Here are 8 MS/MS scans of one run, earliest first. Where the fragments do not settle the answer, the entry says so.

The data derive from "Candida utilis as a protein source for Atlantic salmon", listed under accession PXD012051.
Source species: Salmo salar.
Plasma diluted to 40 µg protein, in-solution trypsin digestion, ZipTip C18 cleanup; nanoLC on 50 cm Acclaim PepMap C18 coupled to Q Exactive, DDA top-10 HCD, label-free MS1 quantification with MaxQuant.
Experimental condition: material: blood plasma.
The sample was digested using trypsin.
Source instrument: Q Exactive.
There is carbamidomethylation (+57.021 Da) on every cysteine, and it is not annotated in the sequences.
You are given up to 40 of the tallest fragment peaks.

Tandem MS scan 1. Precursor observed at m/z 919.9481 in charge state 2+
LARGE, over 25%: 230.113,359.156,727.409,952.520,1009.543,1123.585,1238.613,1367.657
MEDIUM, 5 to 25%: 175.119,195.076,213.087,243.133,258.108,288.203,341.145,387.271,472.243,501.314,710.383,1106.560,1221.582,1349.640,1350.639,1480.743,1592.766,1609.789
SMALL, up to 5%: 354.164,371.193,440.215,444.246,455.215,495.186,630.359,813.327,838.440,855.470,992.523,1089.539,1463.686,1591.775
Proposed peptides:
1. TQELEDNGPQPENVLR (likely)
Measured neutral mass: 1837.882 Da
Annotated peaks:
- y1, 175.119
- b2-NH3, 213.087
- b2, 230.113
- internal-EL, 243.133
- internal-QE, 258.108
- y2, 288.203
- b3-H2O, 341.145
- b3, 359.156
- internal-QEL, 371.193
- y3, 387.271
- internal-PENV, 440.215
- a4, 444.246
- b4-NH3, 455.215
- b4, 472.243
- y4, 501.314
- y5, 630.359
- y6-NH3, 710.383
- y6, 727.409
- b7-NH3, 813.327
- y7-NH3, 838.440
- y7, 855.470
- y8, 952.520
- y9-NH3, 992.523
- y9, 1009.543
- y10-NH3, 1106.560
- y10, 1123.585
- y11-NH3, 1221.582
- y11, 1238.613
- y12-H2O, 1349.640
- y12-NH3, 1350.639
- y12, 1367.657
- y13, 1480.743
- y14-H2O, 1591.775
- y14-NH3, 1592.766
- y14, 1609.789

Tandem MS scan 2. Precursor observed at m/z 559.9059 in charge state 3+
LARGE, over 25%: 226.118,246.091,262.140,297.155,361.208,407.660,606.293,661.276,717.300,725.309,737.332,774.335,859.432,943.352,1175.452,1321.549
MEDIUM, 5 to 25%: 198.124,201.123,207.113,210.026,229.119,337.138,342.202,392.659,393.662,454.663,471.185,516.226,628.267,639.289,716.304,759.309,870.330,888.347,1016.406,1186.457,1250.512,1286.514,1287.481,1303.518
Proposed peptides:
1. MPQASFQEMGGMVDK plus a sodium ion in place of a proton (+21.982 Da), site not determined (very likely)
Measured neutral mass: 1676.696 Da
Annotated peaks:
- internal-MGG, 246.091
- y2, 262.140
- internal-PQA, 297.155
- y3, 361.208
- y14^3, 516.226
- y6, 606.293
- y12^2, 661.276
- y13-H2O^2, 716.304
- y13^2, 725.309
- y7, 737.332
- y8-H2O, 870.330
- y8, 888.347
- y9, 1016.406
- b11, 1186.457
- y11, 1250.512
- y12-H2O, 1303.518
- y12, 1321.549

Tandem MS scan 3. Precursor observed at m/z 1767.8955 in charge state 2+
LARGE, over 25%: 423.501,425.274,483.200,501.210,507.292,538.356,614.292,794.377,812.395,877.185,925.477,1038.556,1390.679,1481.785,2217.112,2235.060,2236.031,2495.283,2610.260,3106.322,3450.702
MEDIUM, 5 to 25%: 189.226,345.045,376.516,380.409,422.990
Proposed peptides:
1. IPGMSQPTILLFPTTVSAQCPAEVKDEDNFVK via the M+2 peak (toss-up)
Measured neutral mass: 3533.776 Da (M+2 peak)
Annotated peaks:
- internal-PTIL, 425.274
- internal-PGMSQ, 501.210
- y4, 507.292
- internal-PTILL, 538.356
- b6, 614.292
- b8-H2O, 794.377
- b8, 812.395
- b9, 925.477
- b10, 1038.556
- y12, 1390.679
- y20, 2235.060

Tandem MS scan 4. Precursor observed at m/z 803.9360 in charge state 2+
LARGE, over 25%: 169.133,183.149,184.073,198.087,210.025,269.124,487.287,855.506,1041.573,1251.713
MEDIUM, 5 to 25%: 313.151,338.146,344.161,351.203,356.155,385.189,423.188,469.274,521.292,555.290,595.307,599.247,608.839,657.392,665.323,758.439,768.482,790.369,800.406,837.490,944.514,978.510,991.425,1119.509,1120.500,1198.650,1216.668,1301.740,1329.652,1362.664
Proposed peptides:
1. [+43.0058]-GPASPLPWTGLPGSVK (very likely)
Elemental formula: C74H115N19O21
Precursor mass error: +3.7 ppm
Measured neutral mass: 1605.857 Da
Annotated peaks:
- b2, 198.087
- b3, 269.124
- b4-H2O, 338.146
- b4, 356.155
- internal-PWT, 385.189
- y5-H2O, 469.274
- y5, 487.287
- y10^2, 521.292
- internal-PWTGL, 555.290
- y7, 657.392
- y8, 758.439
- y9, 944.514
- y10, 1041.573
- y12, 1251.713

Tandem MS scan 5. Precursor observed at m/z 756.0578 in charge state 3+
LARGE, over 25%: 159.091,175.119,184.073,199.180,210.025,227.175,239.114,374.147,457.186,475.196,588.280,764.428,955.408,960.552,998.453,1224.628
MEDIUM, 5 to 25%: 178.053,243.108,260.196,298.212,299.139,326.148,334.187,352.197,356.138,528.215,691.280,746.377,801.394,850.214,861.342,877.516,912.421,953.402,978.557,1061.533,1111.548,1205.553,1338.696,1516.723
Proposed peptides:
1. IILTHADLTMDIQNVITHSM (very likely)
Elemental formula: C98H164N26O31S2
Precursor mass error: +0.8 ppm
Measured neutral mass: 2265.152 Da
Annotated peaks:
- a2, 199.180
- b2, 227.175
- internal-TH, 239.114
- internal-QN, 243.108
- internal-THS, 326.148
- internal-LTH-H2O, 334.187
- internal-LTH, 352.197
- y3-H2O, 356.138
- y3, 374.147
- y4-H2O, 457.186
- y4, 475.196
- y5, 588.280
- b7, 764.428
- y7, 801.394
- b8, 877.516
- y8-NH3, 912.421
- b9-H2O, 960.552
- b9, 978.557
- b11, 1224.628

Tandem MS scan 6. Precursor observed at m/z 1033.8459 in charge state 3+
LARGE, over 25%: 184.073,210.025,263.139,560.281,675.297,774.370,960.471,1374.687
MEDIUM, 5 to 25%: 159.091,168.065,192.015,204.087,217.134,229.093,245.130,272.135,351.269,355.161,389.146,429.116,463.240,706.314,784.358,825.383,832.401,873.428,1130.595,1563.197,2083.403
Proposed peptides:
1. NNIDFTFEKETSLWGPFLSVVN[+0.9840]GEQAR (very likely)
Elemental formula: C140H207N35O45
Precursor mass error: +5.6 ppm
Measured neutral mass: 3098.516 Da
Annotated peaks:
- W immonium, 159.091
- b2, 229.093
- y5-NH3^2, 272.135
- y5, 560.281
- y6, 675.297
- y7, 774.370
- y8, 873.428
- y9, 960.471
- y13, 1374.687

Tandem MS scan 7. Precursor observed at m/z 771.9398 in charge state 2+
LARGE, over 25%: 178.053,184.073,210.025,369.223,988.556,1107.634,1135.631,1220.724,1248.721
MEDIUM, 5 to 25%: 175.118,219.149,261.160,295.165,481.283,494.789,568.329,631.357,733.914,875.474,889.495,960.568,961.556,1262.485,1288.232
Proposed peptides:
1. FVIDRPFLFLIY (likely)
Measured neutral mass: 1541.865 Da
Annotated peaks:
- a2, 219.149
- internal-FL, 261.160
- y2, 295.165
- b8^2, 494.789
- b9^2, 568.329
- b5, 631.357
- b7, 875.474
- a8, 960.568
- b8, 988.556
- a9, 1107.634
- b9, 1135.631
- a10, 1220.724
- b10, 1248.721

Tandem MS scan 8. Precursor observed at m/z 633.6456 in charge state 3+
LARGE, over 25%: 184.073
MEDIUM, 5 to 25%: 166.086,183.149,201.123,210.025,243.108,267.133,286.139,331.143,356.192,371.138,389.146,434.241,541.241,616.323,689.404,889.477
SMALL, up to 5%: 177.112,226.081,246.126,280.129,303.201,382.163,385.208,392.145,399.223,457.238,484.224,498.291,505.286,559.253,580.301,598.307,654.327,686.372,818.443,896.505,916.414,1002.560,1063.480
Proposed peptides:
1. EVCLGIDEFINQITTF (very likely)
Elemental formula: C85H131N19O28S
Precursor mass error: +0.9 ppm
Measured neutral mass: 1897.915 Da
Annotated peaks:
- y1, 166.086
- a2, 201.123
- y2, 267.133
- internal-GID, 286.139
- internal-CLG, 331.143
- internal-INQ, 356.192
- b3-H2O, 371.138
- b3, 389.146
- internal-DEF, 392.145
- internal-LGID, 399.223
- internal-NQIT, 457.238
- b4-H2O, 484.224
- b5-H2O, 541.241
- b5, 559.253
- b6-H2O, 654.327
- y7-H2O, 818.443
- b8, 916.414
- b9, 1063.480